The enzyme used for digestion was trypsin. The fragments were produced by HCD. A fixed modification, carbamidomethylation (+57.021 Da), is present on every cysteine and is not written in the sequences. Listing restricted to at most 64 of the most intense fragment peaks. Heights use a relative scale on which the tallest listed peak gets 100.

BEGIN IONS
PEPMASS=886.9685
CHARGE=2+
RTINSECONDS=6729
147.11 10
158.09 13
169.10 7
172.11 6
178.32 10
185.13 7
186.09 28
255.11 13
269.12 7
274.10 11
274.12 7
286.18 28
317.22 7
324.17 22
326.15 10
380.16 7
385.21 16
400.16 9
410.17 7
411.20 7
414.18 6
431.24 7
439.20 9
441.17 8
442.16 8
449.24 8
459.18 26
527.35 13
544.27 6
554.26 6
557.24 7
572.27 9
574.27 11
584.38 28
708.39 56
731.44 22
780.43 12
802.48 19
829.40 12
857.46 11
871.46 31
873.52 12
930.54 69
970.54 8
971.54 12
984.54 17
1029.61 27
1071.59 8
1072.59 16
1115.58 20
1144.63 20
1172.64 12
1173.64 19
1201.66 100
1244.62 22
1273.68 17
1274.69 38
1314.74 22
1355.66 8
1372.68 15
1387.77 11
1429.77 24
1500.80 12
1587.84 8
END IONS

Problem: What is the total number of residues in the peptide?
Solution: Peptide length = 19 residues.

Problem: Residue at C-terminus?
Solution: K = lysine.

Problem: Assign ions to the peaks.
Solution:
m/z 147.11: y1 +K
m/z 317.22: y3 +AV
m/z 527.35: y5 +PI
m/z 584.38: y6 +G
m/z 731.44: y7 +F
m/z 802.48: y8 +A
m/z 873.52: y9 +A
m/z 930.54: y10 +G
m/z 1029.61: y11 +V
m/z 1144.63: y12 +D
m/z 1201.66: y13 +G
m/z 1314.74: y14 +I
m/z 1429.77: y15 +D
m/z 1500.80: y16 +A
m/z 1587.84: y17 +S
m/z 186.09: b2 +NA
m/z 459.18: b5 +SAD
m/z 572.27: b6 +I
m/z 255.11: b3-H2O
m/z 326.15: b4-H2O
m/z 441.17: b5-H2O
m/z 442.16: b5-NH3
m/z 554.26: b6-H2O
m/z 158.09: a2
m/z 544.27: a6
m/z 185.13: int. IA
m/z 274.10: int. SAD
m/z 385.21: int. IGDV

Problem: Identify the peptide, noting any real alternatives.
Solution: NASADIGDVGAAFGPIAVK - 0.90

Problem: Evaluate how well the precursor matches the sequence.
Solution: Theory gives m/z 886.9625; the error is then +6.8 ppm.

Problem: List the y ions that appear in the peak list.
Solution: y1, y3, y5, y6, y7, y8, y9, y10, y11, y12, y13, y14, y15, y16 and y17.